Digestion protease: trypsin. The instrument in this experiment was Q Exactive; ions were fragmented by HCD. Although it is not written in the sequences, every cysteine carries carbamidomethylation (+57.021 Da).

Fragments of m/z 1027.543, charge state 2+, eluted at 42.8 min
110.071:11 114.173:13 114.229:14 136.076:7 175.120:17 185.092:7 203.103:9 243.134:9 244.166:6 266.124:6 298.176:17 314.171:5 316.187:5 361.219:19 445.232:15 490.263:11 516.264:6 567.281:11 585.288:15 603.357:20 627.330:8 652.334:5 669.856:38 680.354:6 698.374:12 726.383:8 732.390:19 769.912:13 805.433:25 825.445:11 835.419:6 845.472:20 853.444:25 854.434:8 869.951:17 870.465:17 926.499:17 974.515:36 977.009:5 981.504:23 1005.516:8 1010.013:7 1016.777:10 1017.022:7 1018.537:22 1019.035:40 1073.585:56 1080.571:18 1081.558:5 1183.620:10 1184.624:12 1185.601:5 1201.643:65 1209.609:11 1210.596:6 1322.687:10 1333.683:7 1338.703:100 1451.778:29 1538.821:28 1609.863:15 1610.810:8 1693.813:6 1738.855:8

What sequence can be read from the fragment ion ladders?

A neutral mass of 2053.071 Da follows from the precursor at m/z 1027.543 with charge 2+.

y fragments, read from the C-terminus, starting with one water and one proton (19.018):
y1 175.120: +156.102 = R
y ion 361.219: +186.099 = maybe W, or S + V; order not shown
y ion 490.263: +129.044 = E
y ion 732.390: +242.127 = maybe E + L/I, or K + N; order not shown
y ion 845.472: +113.082 = L/I
y ion 974.515: +129.043 = E
y ion 1073.585: +99.070 = V
y ion 1201.643: +128.058 = Q
y ion 1338.703: +137.060 = H
y ion 1451.778: +113.075 = L/I
y ion 1538.821: +87.043 = S
y ion 1609.863: +71.042 = A
From the last y ion to the intact peptide (MH+): 444.22 = a gap (residues unknown)

b fragments, read from the N-terminus, starting with one proton (1.007):
b2 203.103: +202.096 = maybe A + M, or T + T; order not shown
b3 316.187: +113.084 = L/I
b4 445.232: +129.045 = E
b5 516.264: +71.032 = A
b ion 853.444: +337.180 = a gap (residues unknown)
b ion 981.504: +128.060 = Q
b ion 1080.571: +99.067 = V
b ion 1209.609: +129.038 = E
b ion 1322.687: +113.078 = L/I

The steps fix (202.096 Da)LEASLHQVEL(242.127 Da)E(186.099 Da)R, where a mass stands for residues that they leave open. I and L are not distinguished.

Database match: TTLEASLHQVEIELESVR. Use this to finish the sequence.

202.096 = TT (calculated 202.095)
242.127 = EL (calculated 242.127)
186.099 = SV (calculated 186.100)
The peptide's calculated mass is 2053.069 Da.

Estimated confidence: near certain
Peak annotations:
mz,ion
1338.703,y11
1201.643,y10
1073.585,y9
1019.035,prec-17(2+)
669.856,y11(2+)
974.515,y8
1451.778,y12
1538.821,y13
805.433,y14(2+)
853.444,b8
981.504,b9
1018.537,prec-18(2+)
845.472,y7
361.219,y3
732.390,y6
1080.571,b10
926.499,y16(2+)
175.120,y1
869.951,y15(2+)
298.176,b3-18
1609.863,y14
585.288,b6-18
445.232,b4
769.912,y13(2+)
1184.624,y10-17
698.374,b7-18
490.263,y4
825.445,a8
110.071,immonium H
1209.609,b11
1322.687,b12
1183.620,y10-18
243.134,int LE
203.103,b2
726.383,b13(2+)
185.092,b2-18
516.264,b5
266.124,int HQ
316.187,b3
977.009,y17(2+)
314.171,int LEA